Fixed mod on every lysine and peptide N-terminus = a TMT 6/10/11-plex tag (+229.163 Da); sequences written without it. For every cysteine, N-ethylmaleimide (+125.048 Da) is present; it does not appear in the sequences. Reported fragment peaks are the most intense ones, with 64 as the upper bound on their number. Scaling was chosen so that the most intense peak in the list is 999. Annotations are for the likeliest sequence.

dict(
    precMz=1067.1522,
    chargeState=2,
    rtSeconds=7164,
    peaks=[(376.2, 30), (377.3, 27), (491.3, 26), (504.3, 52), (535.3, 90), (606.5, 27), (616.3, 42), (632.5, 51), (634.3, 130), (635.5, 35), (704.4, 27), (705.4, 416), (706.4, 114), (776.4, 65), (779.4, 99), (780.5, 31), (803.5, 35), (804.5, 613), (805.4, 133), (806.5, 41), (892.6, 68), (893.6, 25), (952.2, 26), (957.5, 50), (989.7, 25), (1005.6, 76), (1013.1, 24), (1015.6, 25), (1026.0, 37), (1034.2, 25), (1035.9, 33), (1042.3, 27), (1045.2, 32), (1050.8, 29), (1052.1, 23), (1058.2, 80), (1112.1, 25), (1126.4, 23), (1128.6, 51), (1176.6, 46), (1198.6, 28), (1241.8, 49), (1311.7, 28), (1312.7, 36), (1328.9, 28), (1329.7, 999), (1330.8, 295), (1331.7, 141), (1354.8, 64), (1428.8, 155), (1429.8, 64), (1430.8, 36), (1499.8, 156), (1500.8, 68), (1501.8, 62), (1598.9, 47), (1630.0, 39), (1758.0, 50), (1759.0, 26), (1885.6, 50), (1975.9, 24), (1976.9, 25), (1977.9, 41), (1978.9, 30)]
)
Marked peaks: 376.2 = y1 +K, 504.3 = y3 +GA, 632.5 = y4 +Q, 779.4 = y5 +F, 892.6 = y6 +L, 1005.6 = y7 +L, 1329.7 = y10 +PNI, 1428.8 = y11 +V, 1499.8 = y12 +A, 1598.9 = y13 +V, 535.3 = b3 +FGT, 634.3 = b4 +V, 705.4 = b5 +A, 804.5 = b6 +V, 1015.6 = b8 +PN, 1128.6 = b9 +I, 1241.8 = b10 +L, 1354.8 = b11 +L, 1501.8 = b12 +F, 1630.0 = b13 +Q, 1758.0 = b15 +GA, 1312.7 = y10-NH3, 616.3 = b4-H2O, 606.5 = a4, 776.4 = a6, 1058.2 = p-H2O²⁺, 635.5 = b4 iso1, 706.4 = b5 iso1, 780.5 = y5 iso1, 805.4 = b6 iso1, 893.6 = y6 iso1, 1330.8 = y10 iso1, 1429.8 = y11 iso1, 1500.8 = y12 iso1, 1759.0 = b15 iso1
Ranked matches: {"FGTVAVPNILLFQGAK": "99%"}
Modified residues: only the fixed ones
Formula: C96[13C]8H167N21[15N]2O24
Theoretical neutral mass: 2132.2763 Da
Backbone bonds with an ion: 11 of 15
Protein match: Thioredoxin domain-containing protein 15 (Txndc15, Q6P6J9)
Protein's organism: Mus musculus
Measured neutral mass: 2132.290 Da
Order taken from the database: F1-T3, P7-N8, G14-A15

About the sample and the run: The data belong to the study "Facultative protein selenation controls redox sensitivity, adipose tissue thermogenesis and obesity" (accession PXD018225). This sample is of Mus musculus origin. Digestion protease: trypsin. MS/MS on LTQ Orbitrap Velos, fragmentation by CID. Fragment tolerance: 0.5 m/z.